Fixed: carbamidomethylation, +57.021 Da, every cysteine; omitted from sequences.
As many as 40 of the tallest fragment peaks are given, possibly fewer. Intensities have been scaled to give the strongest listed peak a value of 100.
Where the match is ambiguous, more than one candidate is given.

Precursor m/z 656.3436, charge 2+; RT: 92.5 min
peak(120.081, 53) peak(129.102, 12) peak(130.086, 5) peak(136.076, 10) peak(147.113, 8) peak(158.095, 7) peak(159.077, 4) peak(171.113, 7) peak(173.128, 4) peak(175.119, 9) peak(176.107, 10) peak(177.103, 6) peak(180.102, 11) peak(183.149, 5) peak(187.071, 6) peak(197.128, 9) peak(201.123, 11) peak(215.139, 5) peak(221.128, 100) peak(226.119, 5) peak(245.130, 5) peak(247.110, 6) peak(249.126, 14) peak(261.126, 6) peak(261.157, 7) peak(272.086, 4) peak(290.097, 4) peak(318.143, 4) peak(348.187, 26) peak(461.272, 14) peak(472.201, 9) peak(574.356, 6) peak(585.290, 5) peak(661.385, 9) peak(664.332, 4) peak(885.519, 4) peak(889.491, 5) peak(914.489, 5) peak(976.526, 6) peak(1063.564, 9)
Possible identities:
1) TFSSDISLISGGK (0.99)
Modifications: none; Error: +0.6 ppm; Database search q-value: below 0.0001; Protein's organism: Proteus mirabilis; Measured neutral mass: 1310.673 Da
Fragment matches: y1 (147.113) | y3 (261.157) | y4 (348.187) | y5 (461.272) | y6 (574.356) | y7 (661.385) | y9 (889.491) | y10 (976.526) | y11 (1063.564) | b2 (249.126) | y1-H2O (129.102) | y1-NH3 (130.086) | b3-H2O (318.143) | a2 (221.128) | int(IS-CO) (173.128) | int(IS) (201.123) | int(SSD-H2O) (272.086) | int(SSD) (290.097) | immonium F (120.081)

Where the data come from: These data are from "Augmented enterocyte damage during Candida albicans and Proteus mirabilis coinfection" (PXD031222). Organisms in this study: Candida albicans and Proteus mirabilis HI4320. Conditions of this sample: strain: HI4320; medium: KBM cell culture medium; treatment: none (unconditioned medium); time: 5 h. The peptides come from proteins digested with trypsin. Data acquired on Q Exactive HF.